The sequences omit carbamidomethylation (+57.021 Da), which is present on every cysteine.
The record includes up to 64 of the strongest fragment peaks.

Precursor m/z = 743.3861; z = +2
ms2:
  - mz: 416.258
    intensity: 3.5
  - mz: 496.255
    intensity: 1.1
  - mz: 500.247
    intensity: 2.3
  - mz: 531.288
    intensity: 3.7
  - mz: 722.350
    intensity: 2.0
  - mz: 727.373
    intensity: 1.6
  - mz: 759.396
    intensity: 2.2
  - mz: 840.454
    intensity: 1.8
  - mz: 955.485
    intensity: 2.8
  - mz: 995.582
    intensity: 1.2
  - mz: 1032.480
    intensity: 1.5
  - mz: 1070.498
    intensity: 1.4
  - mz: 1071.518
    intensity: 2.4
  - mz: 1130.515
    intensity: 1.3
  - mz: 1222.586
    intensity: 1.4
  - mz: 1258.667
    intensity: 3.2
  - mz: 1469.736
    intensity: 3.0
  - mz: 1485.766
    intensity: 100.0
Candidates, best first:
1. VERDNLIDDLQR 0.90
Calculated monoisotopic mass: 1484.7583 Da
Precursor mass error: -0.5 ppm
Matched intensity: 88%
Backbone bonds with an ion: 5 of 11
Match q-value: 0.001
Source protein: Desmin (Des, P31001)
Protein positions: 177-188
Organism: Mus musculus
Neutral mass: 1484.758 Da
Termini: one end was not made by the enzyme
Order not fixed by the main ion series: V1-D4, N5-L6, L10-R12
Fragment annotation: 1485.766 = precursor, 531.288 = y4, 416.258 = y3, 955.485 = b8, 500.247 = b4, 759.396 = y6, 840.454 = b7, 727.373 = b6, 1070.498 = b9

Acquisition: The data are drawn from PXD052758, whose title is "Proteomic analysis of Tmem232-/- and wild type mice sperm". Sample species: Mus musculus. Recorded for this sample: material: sperm from caudal epididymis; time: 8 weeks old; multiplexed genotypes: Tmem232 knockout and wild type. Peptides were produced with trypsin as the protease. Instrument of acquisition: timsTOF Pro. Multiply charged fragments may be listed at their singly charged m/z, since the data were charge-deconvoluted.